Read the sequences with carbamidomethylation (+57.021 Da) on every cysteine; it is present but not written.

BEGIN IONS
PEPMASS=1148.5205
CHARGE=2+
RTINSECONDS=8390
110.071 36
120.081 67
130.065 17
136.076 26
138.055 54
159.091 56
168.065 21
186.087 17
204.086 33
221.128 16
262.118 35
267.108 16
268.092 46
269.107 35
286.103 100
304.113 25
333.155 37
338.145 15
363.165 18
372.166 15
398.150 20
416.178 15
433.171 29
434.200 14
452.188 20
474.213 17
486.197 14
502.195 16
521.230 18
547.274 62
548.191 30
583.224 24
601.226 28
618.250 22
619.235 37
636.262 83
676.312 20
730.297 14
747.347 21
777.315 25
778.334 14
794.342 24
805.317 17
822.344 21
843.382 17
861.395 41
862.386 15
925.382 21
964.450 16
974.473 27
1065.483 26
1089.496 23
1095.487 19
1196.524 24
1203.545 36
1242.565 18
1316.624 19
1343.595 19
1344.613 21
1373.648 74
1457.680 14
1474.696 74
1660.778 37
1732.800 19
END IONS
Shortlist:
1) DSTFNAWTGLNDINAEHMFL (high)
Error: -0.1 ppm
Bond coverage: 12 of 19
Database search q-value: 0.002
Protein's organism: Mus musculus
Observed mass: 2295.026 Da
Identified fragments:
immonium H	110.07
immonium F	120.08
immonium W	159.09
int. NA	186.09
int. FN	262.12
int. EH	267.11
int. HM	269.11
b3-H2O	286.10
b3	304.11
int. FNA	333.16
int. AEH	338.15
int. TFN	363.17
int. NAW	372.17
int. EHM	398.15
int. HMF	416.18
b4-H2O	433.17
int. TFNA	434.20
int. NAEH	452.19
y4	547.27
b5-NH3	548.19
b6-H2O	618.25
b6-NH3	619.24
b6	636.26
y5	676.31
y6	747.35
a7	794.34
b7-NH3	805.32
b7	822.34
y7-H2O	843.38
y7	861.40
y8	974.47
y9	1089.50
y10	1203.55
y11	1316.62
y12	1373.65
y13-NH3	1457.68
y13	1474.70
y14	1660.78

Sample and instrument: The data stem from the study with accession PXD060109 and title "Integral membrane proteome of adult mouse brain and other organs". Taxonomy: Mus musculus. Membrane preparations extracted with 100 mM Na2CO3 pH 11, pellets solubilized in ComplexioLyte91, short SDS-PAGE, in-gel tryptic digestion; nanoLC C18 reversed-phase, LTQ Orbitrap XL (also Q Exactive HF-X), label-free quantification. Conditions of this sample: genotype: wild type; material: spleen; extract: integral membrane fraction (carbonate-extracted); time: adult. Proteolysis: trypsin.